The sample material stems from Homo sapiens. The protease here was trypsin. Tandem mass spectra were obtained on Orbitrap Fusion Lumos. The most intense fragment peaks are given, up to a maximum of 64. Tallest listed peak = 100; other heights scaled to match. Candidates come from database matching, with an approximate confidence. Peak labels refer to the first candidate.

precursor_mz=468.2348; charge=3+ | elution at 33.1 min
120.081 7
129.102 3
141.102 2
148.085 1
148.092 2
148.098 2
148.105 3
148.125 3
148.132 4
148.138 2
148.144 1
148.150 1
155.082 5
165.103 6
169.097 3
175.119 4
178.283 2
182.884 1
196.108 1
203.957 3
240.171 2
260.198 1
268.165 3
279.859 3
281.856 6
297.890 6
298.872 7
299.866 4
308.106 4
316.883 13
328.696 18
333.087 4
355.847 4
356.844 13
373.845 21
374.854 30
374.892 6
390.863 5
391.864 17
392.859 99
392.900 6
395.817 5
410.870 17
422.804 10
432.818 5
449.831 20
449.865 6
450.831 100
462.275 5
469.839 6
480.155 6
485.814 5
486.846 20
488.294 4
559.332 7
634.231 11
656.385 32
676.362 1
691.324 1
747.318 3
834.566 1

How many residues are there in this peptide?
The peptide is 13 residues long.

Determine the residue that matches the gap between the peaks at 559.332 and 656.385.
With a residue mass of 97.053, proline (P) matches the gap of 97.053.

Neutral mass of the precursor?
1401.683 Da, from (m/z − 1.00728) × 3.

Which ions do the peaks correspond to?
- 175.119: y1 +R
- 488.294: y4 +QGK
- 559.332: y5 +A
- 656.385: y6 +P
- 328.696: y6^2
- 462.275: y9^2 +PGI
- 308.106: b2 +FC[Carbamidomethyl]
- 480.155: b4 +GD
- 634.231: b6 +PG
- 747.318: b7 +I
- 120.081: immonium F

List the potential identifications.
FC[Carbamidomethyl]GDPGIPAQGKR
Confidence: very high
Not ruled out: none

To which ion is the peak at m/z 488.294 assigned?
At m/z 488.294: y4, corresponding to the last 4 residues (QGKR), charge 1+.

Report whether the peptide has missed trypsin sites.
The chain stayed uncut after K12, which makes 1.

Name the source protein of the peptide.
CUB and sushi domain-containing protein 3 (CSMD3, Q7Z407), residues 3290 to 3302.

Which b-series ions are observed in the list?
b2, b4, b6 and b7.